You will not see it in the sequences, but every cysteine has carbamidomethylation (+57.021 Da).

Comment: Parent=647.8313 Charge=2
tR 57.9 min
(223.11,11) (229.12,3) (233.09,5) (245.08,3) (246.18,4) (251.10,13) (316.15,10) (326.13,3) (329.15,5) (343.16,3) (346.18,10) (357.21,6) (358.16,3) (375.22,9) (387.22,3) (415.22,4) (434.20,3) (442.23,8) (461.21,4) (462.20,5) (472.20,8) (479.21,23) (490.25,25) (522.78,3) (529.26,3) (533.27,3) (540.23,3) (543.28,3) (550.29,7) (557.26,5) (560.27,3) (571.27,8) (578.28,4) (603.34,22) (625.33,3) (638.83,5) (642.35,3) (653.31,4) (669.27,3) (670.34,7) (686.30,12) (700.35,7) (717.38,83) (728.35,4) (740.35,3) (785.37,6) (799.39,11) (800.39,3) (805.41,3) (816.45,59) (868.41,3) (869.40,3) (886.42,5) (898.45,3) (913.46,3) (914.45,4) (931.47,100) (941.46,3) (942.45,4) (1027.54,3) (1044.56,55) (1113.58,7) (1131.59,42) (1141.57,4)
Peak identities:
- 246.18: y2+
- 375.22: y3+
- 490.25: y4+
- 603.34: y5+
- 717.38: y6+
- 816.45: y7+
- 931.47: y8+
- 1044.56: y9+
- 522.78: y9++
- 1131.59: y10+
- 251.10: b2+
- 479.21: b4+
- 578.28: b5+
- 805.41: b7+
- 357.21: y3-H2O+
- 700.35: y6-NH3+
- 913.46: y8-H2O+
- 914.45: y8-NH3+
- 1113.58: y10-H2O+
- 233.09: b2-H2O+
- 346.18: b3-H2O+
- 461.21: b4-H2O+
- 560.27: b5-H2O+
- 223.11: a2+
- 550.29: a5+
- 638.83: p-H2O++
- 229.12: internal-LD
- 245.08: internal-DE
- 316.15: internal-SLD
- 329.15: internal-DVN
- 343.16: internal-NLD
- 358.16: internal-LDE
- 415.22: internal-SLDV
- 442.23: internal-LDVN
- 472.20: internal-NLDE
Interpretation: YSLDVNLDEVK
Conf.: 99%
Modified residues: none
Monoisotopic mass: 1293.6452 Da
Precursor mass error: +2.2 ppm
Intensity explained: 82%
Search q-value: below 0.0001
Precursor neutral mass: 1293.648 Da

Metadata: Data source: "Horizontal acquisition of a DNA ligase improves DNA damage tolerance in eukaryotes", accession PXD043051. Sample source (organism): Adineta vaga. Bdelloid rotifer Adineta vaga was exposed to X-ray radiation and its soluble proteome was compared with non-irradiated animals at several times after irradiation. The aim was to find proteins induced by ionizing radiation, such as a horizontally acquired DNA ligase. Conditions of this sample: material: whole animal soluble protein extract. The protein sample was treated with trypsin for digestion. Instrument used: timsTOF Pro.